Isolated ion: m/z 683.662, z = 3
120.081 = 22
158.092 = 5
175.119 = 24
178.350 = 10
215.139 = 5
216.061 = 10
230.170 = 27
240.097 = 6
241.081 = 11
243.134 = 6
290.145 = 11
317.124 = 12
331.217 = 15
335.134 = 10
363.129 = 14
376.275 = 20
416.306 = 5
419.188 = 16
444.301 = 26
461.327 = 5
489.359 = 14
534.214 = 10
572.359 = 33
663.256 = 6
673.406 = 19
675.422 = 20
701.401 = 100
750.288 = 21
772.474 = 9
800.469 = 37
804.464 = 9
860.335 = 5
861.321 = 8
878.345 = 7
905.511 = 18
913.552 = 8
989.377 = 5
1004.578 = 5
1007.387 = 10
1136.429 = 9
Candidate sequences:
* (+229.16)-TIQEVLEEQSEDEDR, 99%
PTMs: a TMT 6/10/11-plex tag on the N-terminus
Chemical formula: C81[13C]4H138N21[15N]O36
Explained intensity: 70%
Bond coverage: 14 of 14
Organism: Homo sapiens
Stretches of unproven order: none
Matched peaks: b4 at 701.401, b5 at 800.469, b3 at 572.359, intact tag at 230.170, b2 at 444.301, y1 at 175.119, y6 at 750.288, a4 at 673.406, y3 at 419.188, b1 at 331.217, y2 at 290.145, y4 at 534.214, y8 at 1007.387, a5 at 772.474, y9 at 1136.429, y7-NH3 at 861.321, b6 at 913.552, y7 at 878.345, internal-LE at 243.134, y5 at 663.256, y1-NH3 at 158.092, y7-H2O at 860.335, internal-LE-CO at 215.139, a2 at 416.306, y8-H2O at 989.377

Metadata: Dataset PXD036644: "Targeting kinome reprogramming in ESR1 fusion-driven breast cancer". Organisms in this study: Homo sapiens and Mus musculus. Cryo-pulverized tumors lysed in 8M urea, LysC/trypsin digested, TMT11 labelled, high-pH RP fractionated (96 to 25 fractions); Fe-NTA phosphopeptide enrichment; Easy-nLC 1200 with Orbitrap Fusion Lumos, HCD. Sample details: material: patient-derived xenograft tumor; clinical group: ER-positive breast cancer; fraction: 05. The digesting enzyme was trypsin. The experiment used HCD for fragmentation.